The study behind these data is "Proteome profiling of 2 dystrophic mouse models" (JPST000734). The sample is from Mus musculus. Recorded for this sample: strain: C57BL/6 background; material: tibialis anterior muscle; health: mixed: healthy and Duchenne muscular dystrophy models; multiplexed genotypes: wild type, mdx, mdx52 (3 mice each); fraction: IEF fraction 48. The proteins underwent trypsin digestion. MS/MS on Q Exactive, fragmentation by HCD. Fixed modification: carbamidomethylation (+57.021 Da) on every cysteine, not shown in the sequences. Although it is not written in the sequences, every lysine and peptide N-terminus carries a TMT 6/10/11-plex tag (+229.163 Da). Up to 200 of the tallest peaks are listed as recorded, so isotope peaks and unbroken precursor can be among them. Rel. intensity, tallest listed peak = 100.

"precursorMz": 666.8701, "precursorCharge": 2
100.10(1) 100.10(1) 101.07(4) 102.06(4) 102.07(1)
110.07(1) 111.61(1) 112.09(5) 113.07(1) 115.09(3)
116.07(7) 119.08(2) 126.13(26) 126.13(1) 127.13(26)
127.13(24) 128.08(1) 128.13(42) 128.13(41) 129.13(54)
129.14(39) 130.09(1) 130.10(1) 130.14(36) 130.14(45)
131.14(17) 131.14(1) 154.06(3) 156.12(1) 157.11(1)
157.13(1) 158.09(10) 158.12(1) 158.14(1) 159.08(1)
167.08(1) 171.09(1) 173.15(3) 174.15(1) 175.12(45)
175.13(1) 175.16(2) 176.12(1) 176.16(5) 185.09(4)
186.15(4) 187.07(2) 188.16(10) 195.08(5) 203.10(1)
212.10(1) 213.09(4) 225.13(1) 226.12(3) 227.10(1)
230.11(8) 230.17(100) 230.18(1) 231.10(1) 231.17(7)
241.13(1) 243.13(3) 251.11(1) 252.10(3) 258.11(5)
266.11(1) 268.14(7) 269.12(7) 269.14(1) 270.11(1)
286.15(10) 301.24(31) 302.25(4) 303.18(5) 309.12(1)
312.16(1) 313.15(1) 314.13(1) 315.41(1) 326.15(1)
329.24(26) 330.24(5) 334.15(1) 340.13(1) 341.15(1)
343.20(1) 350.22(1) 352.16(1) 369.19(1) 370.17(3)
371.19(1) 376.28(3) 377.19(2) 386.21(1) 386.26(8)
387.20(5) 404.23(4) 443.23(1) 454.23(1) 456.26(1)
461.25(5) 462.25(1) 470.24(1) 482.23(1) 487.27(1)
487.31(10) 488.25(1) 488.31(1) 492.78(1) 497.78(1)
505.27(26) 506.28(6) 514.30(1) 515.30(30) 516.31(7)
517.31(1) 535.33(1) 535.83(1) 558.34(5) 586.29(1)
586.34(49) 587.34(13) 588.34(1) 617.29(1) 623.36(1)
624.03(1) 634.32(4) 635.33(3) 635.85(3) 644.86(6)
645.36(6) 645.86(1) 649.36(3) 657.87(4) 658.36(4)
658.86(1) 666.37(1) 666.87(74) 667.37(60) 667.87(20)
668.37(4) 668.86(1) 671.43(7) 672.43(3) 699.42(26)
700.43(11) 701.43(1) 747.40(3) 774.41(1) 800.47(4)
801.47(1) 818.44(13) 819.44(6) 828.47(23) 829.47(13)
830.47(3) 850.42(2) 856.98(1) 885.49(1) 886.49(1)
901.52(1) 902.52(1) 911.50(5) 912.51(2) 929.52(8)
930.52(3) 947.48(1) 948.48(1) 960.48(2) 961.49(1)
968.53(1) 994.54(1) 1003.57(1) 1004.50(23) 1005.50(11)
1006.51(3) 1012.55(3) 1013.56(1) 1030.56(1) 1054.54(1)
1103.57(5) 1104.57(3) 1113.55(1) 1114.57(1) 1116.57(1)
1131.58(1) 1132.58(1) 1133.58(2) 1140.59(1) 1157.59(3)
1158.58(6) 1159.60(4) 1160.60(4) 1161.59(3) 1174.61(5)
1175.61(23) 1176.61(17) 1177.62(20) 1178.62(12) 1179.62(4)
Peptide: VGEAIETTQR (high)
Modifications: only the fixed ones | Molecular formula: C53[13C]4H98N15[15N]O20 | Calculated monoisotopic mass: 1331.7248 Da | Bond coverage: 9 of 9 | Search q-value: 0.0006 | Protein match: Ran-binding protein 10 (Ranbp10, Q6VN19) | Location: 307-316 | Protein's organism: Mus musculus | Neutral mass: 1331.726 Da | Order taken from the database: none
Fragment assignments: 230.17 tag ion, 666.87 precursor^2+, 667.37 precursor^2+ M+1, 129.13 reporter, 586.34 b(4), 130.14 reporter, 175.12 y(1), 128.13 reporter, 128.13 reporter, 129.14 reporter, 130.14 reporter, 301.24 a(1), 515.30 b(3), 126.13 reporter, 329.24 b(1), 699.42 b(5), 505.27 y(4), 127.13 reporter, 127.13 reporter, 828.47 b(6), 1004.50 y(9), 667.87 precursor^2+ M+2, 131.14 reporter, 818.44 y(7), 587.34 b(4) M+1, 829.47 b(6) M+1, 700.43 b(5) M+1, 1005.50 y(9) M+1, 158.09 y(1)-NH3, 487.31 a(3), 286.15 y(2)-NH3, 386.26 b(2), 230.11 internal-TQ, 929.52 b(7), 516.31 b(3) M+1, 231.17 tag ion M+1, 671.43 a(5), 506.28 y(4) M+1, 819.44 y(7) M+1, 330.24 b(1) M+1, 258.11 internal-GEA, 303.18 y(2), 387.20 y(3)-NH3, 112.09 R-NH3 immonium, 558.34 a(4), 911.50 b(7)-H2O, 185.09 internal-TT-H2O, 668.37 precursor^2+ M+3, 658.36 precursor-H2O^2+ M+1, 302.25 a(1) M+1, 634.32 y(5), 657.87 precursor-H2O^2+, 800.47 a(6), 101.07 Q immonium, 213.09 internal-ET-H2O, 404.23 y(3), 102.06 E immonium, 1006.51 y(9) M+2, 747.40 y(6), 1012.55 b(8)-H2O, 672.43 a(5) M+1, 930.52 b(7) M+1, 830.47 b(6) M+2, 243.13 internal-IE, 187.07 internal-GE, 912.51 b(7)-H2O M+1, 588.34 b(4) M+2, 176.12 y(1) M+1, 947.48 y(8), 488.31 a(3) M+1, 658.86 precursor-H2O^2+ M+2, 386.21 y(3)-H2O, 1030.56 b(8), 488.25 y(4)-NH3, 1013.56 b(8)-H2O M+1, 159.08 internal-GE-CO, 901.52 a(7), 517.31 b(3) M+2, 948.48 y(8) M+1, 131.14 reporter, 203.10 internal-TT, 231.10 internal-ET, 617.29 y(5)-NH3, 701.43 b(5) M+2, 212.10 internal-TQ-H2O, 371.19 internal-GEAI, 157.11 y(1)-H2O, 126.13 reporter, 902.52 a(7) M+1, 801.47 a(6) M+1, 102.07 Q immonium M+1